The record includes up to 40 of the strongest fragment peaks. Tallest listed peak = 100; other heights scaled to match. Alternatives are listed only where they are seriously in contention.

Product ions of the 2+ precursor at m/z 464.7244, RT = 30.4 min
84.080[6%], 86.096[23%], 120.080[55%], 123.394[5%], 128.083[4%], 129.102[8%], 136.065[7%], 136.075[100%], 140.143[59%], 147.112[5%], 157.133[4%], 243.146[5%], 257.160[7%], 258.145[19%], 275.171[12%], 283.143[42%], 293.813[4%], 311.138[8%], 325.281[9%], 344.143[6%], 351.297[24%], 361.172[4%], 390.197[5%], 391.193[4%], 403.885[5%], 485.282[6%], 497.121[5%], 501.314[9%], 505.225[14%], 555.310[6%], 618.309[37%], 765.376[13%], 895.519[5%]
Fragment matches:
y1	147.112
y2	275.171
y3	390.197
y4	505.225
y5	618.309
y6	765.376
b2	311.138
y1-H2O	129.102
y2-H2O	257.160
y2-NH3	258.145
a2	283.143
LDD internal	344.143
immonium K-NH3	84.080
immonium L/I	86.096
immonium F	120.080
immonium Y	136.075
Leading candidate: YFLDDQK
Estimated probability: 99%
Not ruled out: none found
Mods: none; Formula: C43H61N9O14; Calculated mass: 927.4338 Da; Mass error: +0.5 ppm; Cleavages seen: 6 of 6; Observed mass: 927.434 Da; Order not fixed by the main ion series: none

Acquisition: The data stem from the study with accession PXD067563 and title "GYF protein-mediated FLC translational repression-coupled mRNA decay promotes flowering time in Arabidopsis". Sample organism: Arabidopsis thaliana. The sample: material: seedlings; time: 1 week old; genotype: wild type; treatment: GFP-Trap pull-down; extract: GFP-Trap immunoprecipitate, on-bead digest. Digestion protease: trypsin. MS2 spectra: HCD, acquired on Orbitrap Eclipse.